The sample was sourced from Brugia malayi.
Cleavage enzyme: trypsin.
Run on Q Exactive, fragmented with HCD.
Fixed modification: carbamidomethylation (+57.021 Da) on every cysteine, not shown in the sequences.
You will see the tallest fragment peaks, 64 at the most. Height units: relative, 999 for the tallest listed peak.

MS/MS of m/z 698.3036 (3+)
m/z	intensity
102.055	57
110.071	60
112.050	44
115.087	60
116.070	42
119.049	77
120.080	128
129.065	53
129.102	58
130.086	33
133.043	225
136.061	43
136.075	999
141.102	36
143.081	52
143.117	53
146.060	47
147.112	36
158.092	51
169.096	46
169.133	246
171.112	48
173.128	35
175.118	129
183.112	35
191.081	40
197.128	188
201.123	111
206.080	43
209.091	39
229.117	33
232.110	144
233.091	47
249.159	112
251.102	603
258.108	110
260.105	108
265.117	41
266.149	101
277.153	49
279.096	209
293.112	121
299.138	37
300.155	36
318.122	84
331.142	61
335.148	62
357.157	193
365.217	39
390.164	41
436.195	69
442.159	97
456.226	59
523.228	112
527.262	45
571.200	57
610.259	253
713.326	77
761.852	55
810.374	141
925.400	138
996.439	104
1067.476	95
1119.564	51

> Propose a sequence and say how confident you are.
#1 DYYEPVCVAADLSSSTCR (0.99)

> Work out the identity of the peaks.
y1 (175.118) | y2 (335.148) | y3 (436.195) | y4 (523.228) | y5 (610.259) | y7 (810.374) | y8 (925.400) | y9 (996.439) | y10 (1067.476) | y13^2 (713.326) | y14^2 (761.852) | b2 (279.096) | b3 (442.159) | b4 (571.200) | y1-NH3 (158.092) | y2-NH3 (318.122) | a2 (251.102) | AA-CO internal (115.087) | AA internal (143.081) | VA-CO internal (143.117) | PV-CO internal (169.133) | VA internal (171.112) | LS-CO internal (173.128) | LS-H2O internal (183.112) | PV internal (197.128) | LS internal (201.123) | DL internal (229.117) | VC-CO internal (232.110) | AAD internal (258.108) | VC internal (260.105) | YE-CO internal (265.117) | YE internal (293.112) | ADL internal (300.155) | CVA internal (331.142) | PVC internal (357.157) | YEP internal (390.164) | PVCV internal (456.226) | PVCVA internal (527.262) | imm E (102.055) | imm C(cam) (133.043) | imm Y (136.075)

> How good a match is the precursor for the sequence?
The expected m/z is 698.3032, making the error +0.6 ppm.

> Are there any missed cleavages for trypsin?
None.